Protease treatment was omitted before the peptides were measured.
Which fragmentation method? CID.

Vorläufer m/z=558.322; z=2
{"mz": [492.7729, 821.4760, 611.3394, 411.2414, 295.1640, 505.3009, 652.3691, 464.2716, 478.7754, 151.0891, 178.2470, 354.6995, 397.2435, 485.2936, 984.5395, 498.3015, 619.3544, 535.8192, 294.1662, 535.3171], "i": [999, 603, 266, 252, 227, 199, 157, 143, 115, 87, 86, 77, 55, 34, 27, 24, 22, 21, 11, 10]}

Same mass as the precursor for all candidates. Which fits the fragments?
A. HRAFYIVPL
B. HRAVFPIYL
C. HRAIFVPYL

Candidate B, HRAVFPIYL. How many b and y ions match? 3 for A, 11 for B and 6 for C.

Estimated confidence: almost certain, 99%
Annotated peaks: 492.7729 (b(8)^2), 821.4760 (b(7)), 611.3394 (b(5)), 411.2414 (b(7)^2), 295.1640 (y(2)), 505.3009 (y(4)), 652.3691 (y(5)), 464.2716 (b(4)), 354.6995 (b(6)^2), 984.5395 (b(8)), 294.1662 (b(2))